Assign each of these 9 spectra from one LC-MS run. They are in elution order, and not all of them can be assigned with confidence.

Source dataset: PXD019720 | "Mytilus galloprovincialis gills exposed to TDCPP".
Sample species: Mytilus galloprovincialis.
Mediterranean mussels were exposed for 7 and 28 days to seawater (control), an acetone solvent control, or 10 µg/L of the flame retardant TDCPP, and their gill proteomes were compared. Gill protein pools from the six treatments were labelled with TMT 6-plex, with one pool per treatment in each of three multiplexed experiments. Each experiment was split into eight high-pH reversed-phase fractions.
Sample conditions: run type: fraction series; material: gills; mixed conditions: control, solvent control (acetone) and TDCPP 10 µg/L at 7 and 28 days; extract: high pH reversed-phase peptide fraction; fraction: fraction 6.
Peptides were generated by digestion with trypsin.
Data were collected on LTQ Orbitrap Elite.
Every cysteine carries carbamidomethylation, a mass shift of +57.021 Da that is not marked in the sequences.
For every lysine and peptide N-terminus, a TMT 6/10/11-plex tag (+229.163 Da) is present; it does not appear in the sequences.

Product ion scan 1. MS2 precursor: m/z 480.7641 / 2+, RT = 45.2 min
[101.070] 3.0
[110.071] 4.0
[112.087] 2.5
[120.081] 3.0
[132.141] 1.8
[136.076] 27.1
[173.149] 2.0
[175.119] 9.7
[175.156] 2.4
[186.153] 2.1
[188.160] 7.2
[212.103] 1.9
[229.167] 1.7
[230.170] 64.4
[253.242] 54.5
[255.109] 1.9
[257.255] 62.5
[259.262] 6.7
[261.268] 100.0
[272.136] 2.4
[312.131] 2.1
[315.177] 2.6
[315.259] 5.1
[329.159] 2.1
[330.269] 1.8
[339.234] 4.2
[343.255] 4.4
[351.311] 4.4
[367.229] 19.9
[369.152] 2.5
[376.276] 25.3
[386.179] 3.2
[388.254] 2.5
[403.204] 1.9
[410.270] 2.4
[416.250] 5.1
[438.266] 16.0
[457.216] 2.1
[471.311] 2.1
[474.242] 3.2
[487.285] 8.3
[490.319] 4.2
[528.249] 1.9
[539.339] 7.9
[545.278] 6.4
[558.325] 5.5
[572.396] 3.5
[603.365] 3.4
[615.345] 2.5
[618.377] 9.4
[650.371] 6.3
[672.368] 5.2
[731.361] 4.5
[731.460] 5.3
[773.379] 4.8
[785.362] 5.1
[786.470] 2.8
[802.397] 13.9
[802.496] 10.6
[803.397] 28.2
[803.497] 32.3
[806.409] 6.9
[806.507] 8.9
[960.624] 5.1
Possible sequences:
1) WAAGGNR, probability 90%
Interpreted peaks: 112.087 imm(R-NH3), 175.119 y1, 230.170 cleaved tag, 272.136 y2-NH3, 329.159 y3-NH3, 386.179 y4-NH3, 388.254 a1, 403.204 y4, 416.250 b1, 457.216 y5-NH3, 474.242 y5, 487.285 b2, 528.249 y6-NH3, 545.278 y6, 558.325 b3, 615.345 b4, 672.368 b5

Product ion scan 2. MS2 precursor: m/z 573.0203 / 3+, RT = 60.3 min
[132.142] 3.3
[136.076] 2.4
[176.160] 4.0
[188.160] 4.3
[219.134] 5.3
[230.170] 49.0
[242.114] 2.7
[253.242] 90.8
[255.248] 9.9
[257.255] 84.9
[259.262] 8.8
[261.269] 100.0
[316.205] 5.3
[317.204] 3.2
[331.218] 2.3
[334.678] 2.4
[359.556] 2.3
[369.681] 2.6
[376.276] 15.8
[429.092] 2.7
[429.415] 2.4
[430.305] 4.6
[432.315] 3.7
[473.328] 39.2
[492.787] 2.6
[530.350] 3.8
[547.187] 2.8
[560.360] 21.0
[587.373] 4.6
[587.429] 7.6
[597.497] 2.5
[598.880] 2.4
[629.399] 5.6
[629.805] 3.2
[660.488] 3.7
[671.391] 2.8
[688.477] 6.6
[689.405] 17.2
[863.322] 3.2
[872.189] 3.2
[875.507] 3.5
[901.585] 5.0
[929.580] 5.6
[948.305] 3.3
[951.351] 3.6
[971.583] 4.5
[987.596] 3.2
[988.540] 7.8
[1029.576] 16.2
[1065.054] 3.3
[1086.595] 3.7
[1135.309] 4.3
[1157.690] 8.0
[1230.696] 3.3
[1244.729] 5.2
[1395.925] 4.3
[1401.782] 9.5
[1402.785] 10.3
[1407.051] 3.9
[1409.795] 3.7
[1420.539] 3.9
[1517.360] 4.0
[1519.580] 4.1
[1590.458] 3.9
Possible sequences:
1) KTPGSVESPK, probability 99%
Interpreted peaks: 230.170 cleaved tag, 242.114 PGS internal, 376.276 y1, 473.328 y2, 560.360 y3, 587.429 b1, 660.488 a2, 671.391 b9²⁺, 688.477 b2, 689.405 y4, 875.507 y6, 901.585 a5, 929.580 b5, 1029.576 y8, 1157.690 b7, 1244.729 b8

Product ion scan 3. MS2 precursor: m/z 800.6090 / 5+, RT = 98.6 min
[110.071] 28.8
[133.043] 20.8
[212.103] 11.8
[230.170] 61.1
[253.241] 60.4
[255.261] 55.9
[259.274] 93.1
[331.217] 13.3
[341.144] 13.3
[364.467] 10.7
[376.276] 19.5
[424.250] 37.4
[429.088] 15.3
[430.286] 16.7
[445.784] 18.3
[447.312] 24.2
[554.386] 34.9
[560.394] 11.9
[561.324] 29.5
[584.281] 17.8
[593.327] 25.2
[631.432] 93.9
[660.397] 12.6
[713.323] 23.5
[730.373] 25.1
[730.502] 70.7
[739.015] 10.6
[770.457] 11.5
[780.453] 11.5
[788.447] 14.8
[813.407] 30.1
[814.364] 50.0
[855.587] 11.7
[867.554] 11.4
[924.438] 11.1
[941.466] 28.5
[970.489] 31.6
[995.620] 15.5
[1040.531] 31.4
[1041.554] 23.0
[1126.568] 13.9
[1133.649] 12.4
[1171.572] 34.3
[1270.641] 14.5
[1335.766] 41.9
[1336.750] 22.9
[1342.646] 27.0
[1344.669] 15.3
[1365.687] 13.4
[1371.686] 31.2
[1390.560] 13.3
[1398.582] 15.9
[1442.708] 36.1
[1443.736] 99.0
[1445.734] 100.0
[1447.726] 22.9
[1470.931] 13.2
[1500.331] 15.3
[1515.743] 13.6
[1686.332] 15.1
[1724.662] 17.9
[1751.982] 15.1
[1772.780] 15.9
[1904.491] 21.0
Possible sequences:
1) GHCETPSSSEPVKPGGGCYFAPNEQHVALAK, probability 90%
Interpreted peaks: 110.071 imm(H), 133.043 imm(C(cam)), 212.103 PGG internal, 230.170 cleaved tag, 341.144 PNE internal, 376.276 y1, 424.250 b2, 430.286 y2-NH3, 447.312 y2, 554.386 PVK internal, 560.394 y3, 584.281 b3, 631.432 y4, 713.323 b4, 730.502 y5, 814.364 b5, 867.554 y6, 995.620 y7, 1335.766 y10

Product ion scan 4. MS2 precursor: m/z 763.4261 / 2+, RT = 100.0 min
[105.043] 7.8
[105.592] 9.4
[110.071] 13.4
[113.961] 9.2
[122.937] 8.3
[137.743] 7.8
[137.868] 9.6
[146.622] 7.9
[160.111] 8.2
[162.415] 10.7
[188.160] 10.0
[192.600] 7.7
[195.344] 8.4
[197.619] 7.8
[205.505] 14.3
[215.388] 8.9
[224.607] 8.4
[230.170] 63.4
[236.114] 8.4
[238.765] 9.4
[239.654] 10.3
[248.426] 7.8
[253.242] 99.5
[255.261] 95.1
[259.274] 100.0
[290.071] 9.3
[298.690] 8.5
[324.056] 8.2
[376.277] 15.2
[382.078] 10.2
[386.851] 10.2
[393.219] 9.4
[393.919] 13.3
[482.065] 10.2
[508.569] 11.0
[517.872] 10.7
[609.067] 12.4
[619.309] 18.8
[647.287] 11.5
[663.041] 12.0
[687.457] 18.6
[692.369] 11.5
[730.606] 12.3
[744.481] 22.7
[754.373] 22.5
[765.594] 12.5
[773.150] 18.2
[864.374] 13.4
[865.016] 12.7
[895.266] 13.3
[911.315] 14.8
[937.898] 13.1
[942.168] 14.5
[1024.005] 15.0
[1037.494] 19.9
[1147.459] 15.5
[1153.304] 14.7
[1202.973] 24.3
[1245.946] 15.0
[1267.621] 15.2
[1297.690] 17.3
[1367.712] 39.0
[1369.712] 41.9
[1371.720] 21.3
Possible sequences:
1) MGSNYGPTIK, probability 90%
Interpreted peaks: 230.170 cleaved tag, 376.277 y1, 619.309 b4, 687.457 y4, 744.481 y5, 1037.494 b8

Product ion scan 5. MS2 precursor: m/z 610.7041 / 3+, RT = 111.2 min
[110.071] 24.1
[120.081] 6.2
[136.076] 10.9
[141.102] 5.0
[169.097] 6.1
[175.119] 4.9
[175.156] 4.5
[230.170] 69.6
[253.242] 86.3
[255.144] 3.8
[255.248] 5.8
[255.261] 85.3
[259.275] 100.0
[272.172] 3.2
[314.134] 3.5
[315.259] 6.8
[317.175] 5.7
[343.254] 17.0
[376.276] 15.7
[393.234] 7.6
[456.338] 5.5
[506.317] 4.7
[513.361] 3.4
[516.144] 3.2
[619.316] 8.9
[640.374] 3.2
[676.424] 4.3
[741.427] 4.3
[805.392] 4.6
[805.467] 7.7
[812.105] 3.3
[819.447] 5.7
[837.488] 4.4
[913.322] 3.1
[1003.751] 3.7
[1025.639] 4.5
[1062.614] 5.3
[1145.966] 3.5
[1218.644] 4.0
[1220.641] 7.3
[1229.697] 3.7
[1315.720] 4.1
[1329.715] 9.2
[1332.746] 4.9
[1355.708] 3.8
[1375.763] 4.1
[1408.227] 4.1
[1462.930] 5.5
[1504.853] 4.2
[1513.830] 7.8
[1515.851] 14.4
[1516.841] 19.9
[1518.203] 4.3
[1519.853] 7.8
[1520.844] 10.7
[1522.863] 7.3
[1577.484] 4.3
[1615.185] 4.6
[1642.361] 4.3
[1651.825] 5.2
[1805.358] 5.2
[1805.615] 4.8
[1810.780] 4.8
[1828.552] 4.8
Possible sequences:
1) ILGYEYEKK, probability 90%
Interpreted peaks: 136.076 imm(Y), 230.170 cleaved tag, 315.259 a1, 343.254 b1, 376.276 y1, 456.338 b2, 513.361 b3, 676.424 b4, 805.467 b5, 1025.639 y4

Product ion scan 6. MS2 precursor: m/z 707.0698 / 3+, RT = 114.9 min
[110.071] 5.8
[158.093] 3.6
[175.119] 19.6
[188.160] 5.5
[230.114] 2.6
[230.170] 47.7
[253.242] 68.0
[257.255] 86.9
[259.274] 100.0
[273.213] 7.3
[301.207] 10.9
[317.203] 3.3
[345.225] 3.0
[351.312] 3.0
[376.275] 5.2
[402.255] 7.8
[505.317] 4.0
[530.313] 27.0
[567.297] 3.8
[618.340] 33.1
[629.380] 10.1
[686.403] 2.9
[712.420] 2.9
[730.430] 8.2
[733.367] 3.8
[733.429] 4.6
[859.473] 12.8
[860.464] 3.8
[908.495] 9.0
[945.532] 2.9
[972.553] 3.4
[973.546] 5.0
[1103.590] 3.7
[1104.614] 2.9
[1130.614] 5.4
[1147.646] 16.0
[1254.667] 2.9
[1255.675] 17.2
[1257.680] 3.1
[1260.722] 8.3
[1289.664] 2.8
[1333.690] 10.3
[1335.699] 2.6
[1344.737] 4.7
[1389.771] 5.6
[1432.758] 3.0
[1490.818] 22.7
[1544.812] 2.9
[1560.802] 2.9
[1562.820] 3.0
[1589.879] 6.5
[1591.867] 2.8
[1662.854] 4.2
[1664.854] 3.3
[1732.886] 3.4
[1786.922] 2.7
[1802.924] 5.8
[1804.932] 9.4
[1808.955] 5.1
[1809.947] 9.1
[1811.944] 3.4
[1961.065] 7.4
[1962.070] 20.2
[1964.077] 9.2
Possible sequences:
1) ATQVTEIGKDCIGLR, probability 99%
Interpreted peaks: 158.093 y1-NH3, 175.119 y1, 230.170 cleaved tag, 273.213 a1, 301.207 b1, 345.225 y3, 402.255 b2, 530.313 b3, 618.340 y5, 629.380 b4, 712.420 b5-H2O, 730.430 b5, 733.367 y6, 859.473 b6, 972.553 b7, 1130.614 y8-NH3, 1147.646 y8, 1260.722 y9, 1389.771 y10, 1490.818 y11, 1589.879 y12

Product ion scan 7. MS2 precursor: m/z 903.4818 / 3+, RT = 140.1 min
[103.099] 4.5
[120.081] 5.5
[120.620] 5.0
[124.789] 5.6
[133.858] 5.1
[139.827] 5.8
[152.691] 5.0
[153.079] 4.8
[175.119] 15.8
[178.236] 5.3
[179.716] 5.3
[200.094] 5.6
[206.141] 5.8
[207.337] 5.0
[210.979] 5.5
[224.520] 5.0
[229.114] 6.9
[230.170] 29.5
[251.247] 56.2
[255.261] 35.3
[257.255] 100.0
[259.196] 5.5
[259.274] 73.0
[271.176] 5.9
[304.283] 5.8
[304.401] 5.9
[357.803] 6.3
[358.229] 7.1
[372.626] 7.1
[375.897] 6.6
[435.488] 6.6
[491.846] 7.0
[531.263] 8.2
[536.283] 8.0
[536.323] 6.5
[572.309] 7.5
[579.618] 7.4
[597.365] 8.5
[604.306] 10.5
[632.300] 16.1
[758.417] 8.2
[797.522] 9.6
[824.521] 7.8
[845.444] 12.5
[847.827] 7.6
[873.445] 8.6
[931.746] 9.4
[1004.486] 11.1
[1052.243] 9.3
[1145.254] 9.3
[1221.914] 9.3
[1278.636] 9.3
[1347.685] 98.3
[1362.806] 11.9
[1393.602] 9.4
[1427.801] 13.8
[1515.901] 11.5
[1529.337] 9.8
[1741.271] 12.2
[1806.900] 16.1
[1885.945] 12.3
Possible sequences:
1) GANCIGAMKPYLESENNIIR, probability 90%
Interpreted peaks: 175.119 y1, 230.170 cleaved tag, 259.196 a1, 271.176 y2-NH3, 358.229 b2, 604.306 a4, 632.300 b4, 758.417 y6, 845.444 y7, 873.445 b7, 1004.486 b8, 1347.685 y11

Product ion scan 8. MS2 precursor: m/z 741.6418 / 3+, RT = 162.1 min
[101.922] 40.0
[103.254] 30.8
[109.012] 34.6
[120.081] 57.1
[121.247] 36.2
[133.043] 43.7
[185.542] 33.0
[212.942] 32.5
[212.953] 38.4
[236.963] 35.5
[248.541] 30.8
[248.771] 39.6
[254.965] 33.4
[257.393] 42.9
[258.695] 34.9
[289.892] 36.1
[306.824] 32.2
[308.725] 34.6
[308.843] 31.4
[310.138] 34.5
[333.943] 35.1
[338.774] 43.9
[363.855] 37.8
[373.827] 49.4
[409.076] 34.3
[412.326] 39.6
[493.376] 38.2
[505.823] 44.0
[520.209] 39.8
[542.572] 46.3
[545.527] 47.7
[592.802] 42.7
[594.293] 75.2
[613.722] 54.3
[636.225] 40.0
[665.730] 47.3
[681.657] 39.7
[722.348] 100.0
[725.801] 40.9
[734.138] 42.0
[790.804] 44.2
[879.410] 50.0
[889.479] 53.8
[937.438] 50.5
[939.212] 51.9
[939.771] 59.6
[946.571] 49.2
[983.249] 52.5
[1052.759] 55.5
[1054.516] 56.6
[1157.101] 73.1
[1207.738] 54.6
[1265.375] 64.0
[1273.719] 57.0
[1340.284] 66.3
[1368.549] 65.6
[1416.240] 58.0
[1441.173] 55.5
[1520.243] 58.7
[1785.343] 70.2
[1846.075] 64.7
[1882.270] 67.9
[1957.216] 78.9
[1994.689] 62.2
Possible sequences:
1) GCFQTNCGPNFCCCIV, probability 60%
Interpreted peaks: 120.081 imm(F), 133.043 imm(C(cam)), 594.293 b3, 722.348 b4, 937.438 b6

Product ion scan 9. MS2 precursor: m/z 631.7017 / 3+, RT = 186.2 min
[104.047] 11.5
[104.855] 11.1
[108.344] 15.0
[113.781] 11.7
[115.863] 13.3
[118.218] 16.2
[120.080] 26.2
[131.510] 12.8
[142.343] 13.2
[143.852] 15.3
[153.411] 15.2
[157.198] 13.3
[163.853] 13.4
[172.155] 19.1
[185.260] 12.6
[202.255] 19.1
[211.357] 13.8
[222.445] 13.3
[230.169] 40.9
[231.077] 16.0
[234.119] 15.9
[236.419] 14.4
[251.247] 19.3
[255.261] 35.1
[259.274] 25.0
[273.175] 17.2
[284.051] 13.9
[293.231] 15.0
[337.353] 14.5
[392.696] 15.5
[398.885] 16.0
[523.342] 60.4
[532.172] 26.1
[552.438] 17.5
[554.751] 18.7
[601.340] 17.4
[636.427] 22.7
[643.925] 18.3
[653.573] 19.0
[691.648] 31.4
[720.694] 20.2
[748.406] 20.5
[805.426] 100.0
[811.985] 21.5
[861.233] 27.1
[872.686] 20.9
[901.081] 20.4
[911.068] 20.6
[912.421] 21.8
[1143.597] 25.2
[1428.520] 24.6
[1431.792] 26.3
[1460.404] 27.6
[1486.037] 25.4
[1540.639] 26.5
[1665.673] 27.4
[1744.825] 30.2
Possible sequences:
1) EEIFGPVQQIFK, probability 90%
Interpreted peaks: 120.080 imm(F), 230.169 cleaved tag, 523.342 y2, 601.340 b3, 636.427 y3, 748.406 b4, 805.426 b5